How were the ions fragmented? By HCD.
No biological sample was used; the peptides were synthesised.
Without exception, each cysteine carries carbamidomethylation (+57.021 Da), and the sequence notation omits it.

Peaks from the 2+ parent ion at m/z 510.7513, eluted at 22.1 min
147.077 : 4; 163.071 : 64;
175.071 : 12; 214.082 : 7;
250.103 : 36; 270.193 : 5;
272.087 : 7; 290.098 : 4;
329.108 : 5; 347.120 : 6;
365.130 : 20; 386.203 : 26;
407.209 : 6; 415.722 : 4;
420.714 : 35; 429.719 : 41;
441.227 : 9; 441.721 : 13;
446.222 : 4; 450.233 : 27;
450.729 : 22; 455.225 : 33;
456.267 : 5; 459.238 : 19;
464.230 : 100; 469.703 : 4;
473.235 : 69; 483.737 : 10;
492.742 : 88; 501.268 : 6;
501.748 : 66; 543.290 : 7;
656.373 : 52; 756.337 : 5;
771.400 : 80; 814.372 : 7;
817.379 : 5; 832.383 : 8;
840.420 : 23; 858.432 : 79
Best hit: LRADSLDSSG
ID confidence: 0.99
Other contenders: none in contention
Modifications: none; Chemical formula: C40H69N13O18; Precursor error: -0.3 ppm; Matched intensity: 72%; Backbone bonds with an ion: 6 of 9; Neutral mass: 1019.488 Da; Residues whose order the peaks leave open: L1-R2, A3-S5
Interpreted peaks:
464.230  b9-H2O(2+)
771.400  b7
858.432  b8
473.235  b9(2+)
501.748  precursor-H2O(2+)
163.071  y2
656.373  b6
429.719  b8(2+)
250.103  y3
420.714  b8-H2O(2+)
386.203  b7(2+)
840.420  b8-H2O
365.130  y4
175.071  int SS
272.087  int DSS-H2O
543.290  b5
347.120  y4-H2O
270.193  b2
290.098  int DSS
147.077  int SS-CO